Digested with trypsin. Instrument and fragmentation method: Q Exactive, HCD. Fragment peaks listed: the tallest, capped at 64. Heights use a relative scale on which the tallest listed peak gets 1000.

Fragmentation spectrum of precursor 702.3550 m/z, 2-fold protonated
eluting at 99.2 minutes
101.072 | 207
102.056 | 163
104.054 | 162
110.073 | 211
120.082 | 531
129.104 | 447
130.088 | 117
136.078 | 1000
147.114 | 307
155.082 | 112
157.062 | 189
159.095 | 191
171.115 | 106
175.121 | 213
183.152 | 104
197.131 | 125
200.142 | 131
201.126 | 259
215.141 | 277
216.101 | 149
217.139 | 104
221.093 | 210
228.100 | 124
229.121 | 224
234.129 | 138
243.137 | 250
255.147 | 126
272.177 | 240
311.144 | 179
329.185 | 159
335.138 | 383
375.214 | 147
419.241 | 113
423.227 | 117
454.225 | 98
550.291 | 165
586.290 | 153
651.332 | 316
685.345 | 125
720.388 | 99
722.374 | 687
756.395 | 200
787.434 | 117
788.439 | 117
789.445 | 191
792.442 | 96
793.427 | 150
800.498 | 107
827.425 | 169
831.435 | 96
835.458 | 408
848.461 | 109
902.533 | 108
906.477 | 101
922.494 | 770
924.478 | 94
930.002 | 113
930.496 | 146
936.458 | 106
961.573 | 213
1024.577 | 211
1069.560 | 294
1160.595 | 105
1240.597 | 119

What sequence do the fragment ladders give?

For precursor m/z 702.3550 and charge 2+: neutral mass 1402.695 Da.

For the y series, read from the C-terminus and start from water plus a proton (19.018):
y1 175.121: +156.103 = R
y2 272.177: +97.056 = P
y3 419.241: +147.064 = F
y4 550.291: +131.050 = M
y5 651.332: +101.041 = T
y6 722.374: +71.042 = A
y7 835.458: +113.084 = L/I
y8 922.494: +87.036 = S
y9 1069.560: +147.066 = F
From the last y ion to the whole peptide (MH+): 334.14 = a gap that this step does not resolve

Reading the b ions from the N-terminus, with a proton (1.007) as the start:
b2 221.093: +220.086 = maybe G + Y; order not shown
b3 335.138: +114.045 = N

These singly charged ions give only part of the sequence: {220.086}NFSLATMFPR. Leu and Ile weigh the same, so both are written L.

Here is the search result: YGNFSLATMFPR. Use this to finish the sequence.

YG accounts for the 220.086 gap (calc. 220.085).
The whole peptide comes to 1402.670 Da, against 1402.695 measured.

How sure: secure, 99%
Fragment annotation:
| m/z | ion |
|---|---|
| 175.121 | y1 |
| 272.177 | y2 |
| 419.241 | y3 |
| 550.291 | y4 |
| 651.332 | y5 |
| 722.374 | y6 |
| 835.458 | y7 |
| 922.494 | y8 |
| 1069.560 | y9 |
| 221.093 | b2 |
| 335.138 | b3 |
| 255.147 | y2-NH3 |
| 201.126 | internal SL |
| 104.054 | M immonium |
| 120.082 | F immonium |
| 136.078 | Y immonium |